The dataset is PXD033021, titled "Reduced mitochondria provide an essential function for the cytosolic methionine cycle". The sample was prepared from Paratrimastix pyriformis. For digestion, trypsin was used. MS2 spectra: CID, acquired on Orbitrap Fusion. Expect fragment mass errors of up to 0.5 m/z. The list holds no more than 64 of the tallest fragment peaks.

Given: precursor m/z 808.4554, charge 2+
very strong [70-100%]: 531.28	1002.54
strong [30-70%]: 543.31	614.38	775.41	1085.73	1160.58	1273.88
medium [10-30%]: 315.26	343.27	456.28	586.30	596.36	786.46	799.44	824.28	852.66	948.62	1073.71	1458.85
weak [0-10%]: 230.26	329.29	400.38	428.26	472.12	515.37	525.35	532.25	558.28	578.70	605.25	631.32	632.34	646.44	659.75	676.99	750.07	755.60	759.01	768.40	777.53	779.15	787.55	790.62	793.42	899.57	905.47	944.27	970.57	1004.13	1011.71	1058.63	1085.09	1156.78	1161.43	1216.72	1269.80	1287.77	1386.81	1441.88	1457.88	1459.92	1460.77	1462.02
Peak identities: y5+ = 531.28, y6+ +D = 646.44, y9+ +GMA = 905.47, y10+ +P = 1002.54, y11+ +A = 1073.71, y12+ +S = 1160.58, y13+ +L = 1273.88, b1+ +[TMT6plex]-L = 343.27, b2+ +L = 456.28, b3+ +S = 543.31, b4+ +A = 614.38, b6+ +PG = 768.40, b7+ +M = 899.57, b8+ +A = 970.57, b9+ +D = 1085.73, b10+ +A = 1156.78, b11+ +L = 1269.80, b13+ +TA = 1441.88, y3-H2O+ = 329.29, b3-H2O+ = 525.35, b4-H2O+ = 596.36, a1+ = 315.26, a2+ = 428.26, a3+ = 515.37, a4+ = 586.30, prec-H2O++ = 799.44, y5+ iso1 = 532.25, y12+ iso1 = 1161.43
Candidates, best first:
#1 [TMT6plex]-LLSAPGMADALTAR - 99%
Theoretical neutral mass: 1614.8966 Da
Explained intensity: 70%
Backbone bonds with an ion: 12 of 13
Taxon: Paratrimastix pyriformis